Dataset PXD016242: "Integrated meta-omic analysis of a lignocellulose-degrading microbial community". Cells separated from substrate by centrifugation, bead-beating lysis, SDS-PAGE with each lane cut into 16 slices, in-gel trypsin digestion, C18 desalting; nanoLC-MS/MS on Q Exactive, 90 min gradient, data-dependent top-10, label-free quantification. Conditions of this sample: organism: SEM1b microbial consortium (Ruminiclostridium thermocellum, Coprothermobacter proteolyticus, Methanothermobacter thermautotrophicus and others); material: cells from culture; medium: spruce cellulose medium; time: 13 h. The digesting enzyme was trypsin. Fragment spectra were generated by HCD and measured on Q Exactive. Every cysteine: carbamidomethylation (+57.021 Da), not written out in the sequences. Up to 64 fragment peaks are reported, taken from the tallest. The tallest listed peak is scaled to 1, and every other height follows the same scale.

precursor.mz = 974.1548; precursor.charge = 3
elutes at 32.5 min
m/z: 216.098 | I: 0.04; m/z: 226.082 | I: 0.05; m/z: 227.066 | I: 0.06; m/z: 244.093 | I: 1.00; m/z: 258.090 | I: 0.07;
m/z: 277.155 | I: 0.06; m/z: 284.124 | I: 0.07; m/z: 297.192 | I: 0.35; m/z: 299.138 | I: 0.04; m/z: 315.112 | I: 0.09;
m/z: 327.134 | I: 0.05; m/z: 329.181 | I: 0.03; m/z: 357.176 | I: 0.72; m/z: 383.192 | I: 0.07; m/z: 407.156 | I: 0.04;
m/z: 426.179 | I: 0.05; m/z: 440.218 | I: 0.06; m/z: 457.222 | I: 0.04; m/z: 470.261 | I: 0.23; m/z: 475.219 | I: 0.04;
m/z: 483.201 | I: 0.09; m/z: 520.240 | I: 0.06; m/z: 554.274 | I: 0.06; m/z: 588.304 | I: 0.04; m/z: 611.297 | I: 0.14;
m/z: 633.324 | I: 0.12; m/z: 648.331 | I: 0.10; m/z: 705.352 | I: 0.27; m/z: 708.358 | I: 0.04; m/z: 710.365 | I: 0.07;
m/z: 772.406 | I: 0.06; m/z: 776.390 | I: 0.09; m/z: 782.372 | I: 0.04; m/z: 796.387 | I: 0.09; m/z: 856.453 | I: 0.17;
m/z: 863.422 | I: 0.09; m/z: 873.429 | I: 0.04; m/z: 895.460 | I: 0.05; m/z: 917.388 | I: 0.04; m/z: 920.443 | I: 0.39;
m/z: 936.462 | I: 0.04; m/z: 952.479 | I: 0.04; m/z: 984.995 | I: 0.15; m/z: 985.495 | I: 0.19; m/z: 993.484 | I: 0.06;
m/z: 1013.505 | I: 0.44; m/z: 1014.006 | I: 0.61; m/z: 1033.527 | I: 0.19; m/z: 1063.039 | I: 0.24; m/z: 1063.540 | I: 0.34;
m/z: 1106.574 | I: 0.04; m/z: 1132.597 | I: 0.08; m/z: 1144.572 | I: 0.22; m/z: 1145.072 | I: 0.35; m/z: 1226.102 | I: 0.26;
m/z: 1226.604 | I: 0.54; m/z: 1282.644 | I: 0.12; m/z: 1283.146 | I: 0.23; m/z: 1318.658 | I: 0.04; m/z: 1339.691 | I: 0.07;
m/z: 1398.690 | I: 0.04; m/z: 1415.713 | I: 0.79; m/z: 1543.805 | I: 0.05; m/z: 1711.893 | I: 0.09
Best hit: DQIIYYVGPCPAKPGEVIGSAGPTTSSR
Confidence: 99%
Not ruled out: none found
Formula: C128H202N34O42S; Explained intensity: 93%; Backbone bonds with an ion: 19 of 27; Taxon: Acetivibrio thermocellus; Precursor neutral mass: 2919.443 Da; Residues whose order the peaks leave open: D1-Q2, P11-A12, G15-E16, P23-R28
Peak annotations: 216.10 is a2 | 226.08 is b2-H2O | 227.07 is b2-NH3 | 244.09 is b2 | 258.09 is int PC | 277.16 is int IY | 284.12 is int PGE | 297.19 is int PAK | 299.14 is int YY-CO | 315.11 is int GPC | 327.13 is int YY | 329.18 is a3 | 357.18 is b3 | 383.19 is int PGEV | 426.18 is int PCPA | 440.22 is int IYY | 457.22 is int CPAK | 470.26 is b4 | 554.27 is int PCPAK | 633.32 is b5 | 648.33 is y6 | 705.35 is y7 | 708.36 is y15++ | 772.41 is y16++ | 776.39 is y8 | 796.39 is b6 | 856.45 is y18++ | 863.42 is y9 | 895.46 is b7 | 920.44 is y10 | 936.46 is y19++ | 952.48 is b8 | 985.00 is y20++ | 985.50 is y20++ isotope | 1013.51 is y21++ | 1014.01 is y21++ isotope | 1033.53 is y11 | 1063.04 is y22++ | 1063.54 is y22++ isotope | 1132.60 is y12 | 1144.57 is y23++ | 1145.07 is y23++ isotope | 1226.10 is y24++ | 1226.60 is y24++ isotope | 1282.64 is y25++ | 1283.15 is y25++ isotope | 1318.66 is y14 | 1398.69 is y15-NH3 | 1415.71 is y15 | 1543.81 is y16 | 1711.89 is y18